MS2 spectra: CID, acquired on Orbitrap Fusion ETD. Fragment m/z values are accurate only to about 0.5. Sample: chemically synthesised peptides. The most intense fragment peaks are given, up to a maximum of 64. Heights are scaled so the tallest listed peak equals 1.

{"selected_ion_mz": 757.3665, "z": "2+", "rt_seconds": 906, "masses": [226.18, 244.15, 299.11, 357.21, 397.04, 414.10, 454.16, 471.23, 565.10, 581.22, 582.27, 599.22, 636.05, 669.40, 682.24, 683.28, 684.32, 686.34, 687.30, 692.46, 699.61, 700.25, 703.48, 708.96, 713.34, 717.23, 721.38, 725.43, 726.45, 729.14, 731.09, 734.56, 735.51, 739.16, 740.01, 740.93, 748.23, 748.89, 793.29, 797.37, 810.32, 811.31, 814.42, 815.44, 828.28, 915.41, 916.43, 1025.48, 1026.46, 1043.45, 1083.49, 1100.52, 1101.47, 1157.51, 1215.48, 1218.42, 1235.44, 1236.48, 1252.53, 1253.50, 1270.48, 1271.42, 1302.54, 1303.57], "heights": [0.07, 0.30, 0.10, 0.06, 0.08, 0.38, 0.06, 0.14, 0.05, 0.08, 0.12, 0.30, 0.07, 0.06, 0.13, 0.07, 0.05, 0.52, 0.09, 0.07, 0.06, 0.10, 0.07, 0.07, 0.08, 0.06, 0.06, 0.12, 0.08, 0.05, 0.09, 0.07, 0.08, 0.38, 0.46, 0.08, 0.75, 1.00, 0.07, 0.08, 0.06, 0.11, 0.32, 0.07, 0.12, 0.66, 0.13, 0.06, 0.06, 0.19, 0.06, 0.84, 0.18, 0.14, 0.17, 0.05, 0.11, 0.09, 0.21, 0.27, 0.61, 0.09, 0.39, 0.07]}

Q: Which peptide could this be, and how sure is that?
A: PNSDGQTQSQNLPK
Reliability: firm, 99%

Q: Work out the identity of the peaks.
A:
- 1100.52: y10
- 748.23: precursor-H2O++
- 915.41: y8
- 1270.48: b12
- 686.34: y6
- 1302.54: y12
- 414.10: b4
- 814.42: y7
- 244.15: y2
- 599.22: b6 or y5
- 1253.50: b12-NH3
- 1252.53: b12-H2O
- 1043.45: y9 or b10
- 1101.47: y10 13C
- 1215.48: y11
- 471.23: y4 or b5
- 1157.51: b11
- 682.24: b7-H2O
- 916.43: y8 13C
- 582.27: y5-NH3 or b6-NH3
- 828.28: b8
- 811.31: b8-NH3
- 700.25: b7
- 299.11: b3
- 1271.42: b12 13C
- 687.30: y6 13C
- 581.22: b6-H2O
- 797.37: y7-NH3
- 397.04: b4-NH3
- 1303.57: y12 13C
- 708.96: y13++
- 226.18: y2-H2O
- 815.44: y7 13C
- 1083.49: y10-NH3
- 357.21: y3
- 669.40: y6-NH3
- 810.32: b8-H2O

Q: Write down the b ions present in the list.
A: b3, b4, b7, b8, b11 and b12.

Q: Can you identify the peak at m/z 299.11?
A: Ion b3 is the peak at m/z 299.11: the first 3 residues (PNS), charge 1+.

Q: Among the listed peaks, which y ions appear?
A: y2, y3, y6, y7, y8, y10, y11, y12 and y13.